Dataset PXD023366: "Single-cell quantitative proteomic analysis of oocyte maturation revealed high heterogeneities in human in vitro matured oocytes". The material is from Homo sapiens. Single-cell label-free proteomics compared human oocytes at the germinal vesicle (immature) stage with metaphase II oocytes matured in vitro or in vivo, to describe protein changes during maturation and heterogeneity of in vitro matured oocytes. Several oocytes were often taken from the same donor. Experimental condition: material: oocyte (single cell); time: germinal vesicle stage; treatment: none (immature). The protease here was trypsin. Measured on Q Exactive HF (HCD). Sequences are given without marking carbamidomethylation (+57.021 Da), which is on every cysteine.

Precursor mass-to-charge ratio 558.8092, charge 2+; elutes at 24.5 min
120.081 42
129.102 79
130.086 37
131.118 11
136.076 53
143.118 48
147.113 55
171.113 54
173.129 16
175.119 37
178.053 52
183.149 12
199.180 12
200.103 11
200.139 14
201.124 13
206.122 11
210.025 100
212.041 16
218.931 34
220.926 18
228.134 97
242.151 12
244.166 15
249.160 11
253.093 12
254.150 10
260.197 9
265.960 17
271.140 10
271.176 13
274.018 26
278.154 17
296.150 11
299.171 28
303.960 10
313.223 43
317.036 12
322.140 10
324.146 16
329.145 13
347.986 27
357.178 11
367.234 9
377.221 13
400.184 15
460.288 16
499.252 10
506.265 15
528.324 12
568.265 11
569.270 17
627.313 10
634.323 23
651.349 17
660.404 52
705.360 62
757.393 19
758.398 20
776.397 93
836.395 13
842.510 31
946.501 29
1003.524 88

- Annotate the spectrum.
  147.113 y1 +K; 278.154 y2 +M; 377.221 y3 +V; 506.265 y4 +E; 634.323 y5 +Q; 705.360 y6 +A; 776.397 y7 +A; 946.501 y9 +GL; 1003.524 y10 +G; 171.113 b2 +IG; 228.134 b3 +G; 129.102 y1-H2O; 130.086 y1-NH3; 143.118 a2; 200.139 a3; 242.151 internal GLA; 271.140 internal AAQ; 299.171 internal GGLA; 329.145 internal AQE; 357.178 internal QEV; 400.184 internal AAQE

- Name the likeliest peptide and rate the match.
  IGGLAAQEVMK [0.99]

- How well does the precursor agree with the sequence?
  Error in ppm: +2.7 (calculated m/z 558.8077).

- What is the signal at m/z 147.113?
  At m/z 147.113 the ion is y1, which denotes the last residue (K), charge 1+.